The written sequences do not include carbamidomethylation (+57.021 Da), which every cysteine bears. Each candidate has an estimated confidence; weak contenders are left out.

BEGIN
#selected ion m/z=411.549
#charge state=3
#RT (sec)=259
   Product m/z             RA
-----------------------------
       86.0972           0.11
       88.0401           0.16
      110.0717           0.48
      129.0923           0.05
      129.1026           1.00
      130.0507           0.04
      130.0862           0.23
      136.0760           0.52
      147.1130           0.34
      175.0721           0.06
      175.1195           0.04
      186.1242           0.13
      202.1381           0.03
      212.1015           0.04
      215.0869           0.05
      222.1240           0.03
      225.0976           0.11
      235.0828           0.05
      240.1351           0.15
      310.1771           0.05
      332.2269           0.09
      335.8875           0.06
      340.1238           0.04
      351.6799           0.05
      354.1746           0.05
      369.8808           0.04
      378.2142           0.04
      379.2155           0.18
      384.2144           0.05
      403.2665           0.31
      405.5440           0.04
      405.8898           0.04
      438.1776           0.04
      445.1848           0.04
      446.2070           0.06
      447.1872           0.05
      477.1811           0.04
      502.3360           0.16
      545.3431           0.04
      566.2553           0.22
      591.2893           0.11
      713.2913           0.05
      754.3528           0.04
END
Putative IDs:
- EKNPDM[+15.9949]VAGKK, probability 90%
Modified residues: oxidation on M6 | Chemical formula: C51H89N15O18S | Share of listed intensity explained: 52% | Backbone bonds with an ion: 4 of 10 | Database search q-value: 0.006 | Organism: Nasonia vitripennis
Assignments: 88.0401 is Imm-D, 129.1026 is y(1)-H2O, 130.0862 is y(1)-NH3, 147.1130 is y(1), 202.1381 is y(4)^2+, 240.1351 is b(2)-H2O, 332.2269 is y(3), 354.1746 is b(3)-H2O, 403.2665 is y(4), 405.5440 is parent-H2O^3+, 502.3360 is y(5), 566.2553 is b(5)-H2O, 713.2913 is b(6)-H2O

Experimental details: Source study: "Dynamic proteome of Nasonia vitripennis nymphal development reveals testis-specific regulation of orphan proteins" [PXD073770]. The sample was taken from Nasonia vitripennis. Proteins were digested with trypsin. The mass spectrometer used for acquisition was Q Exactive HF.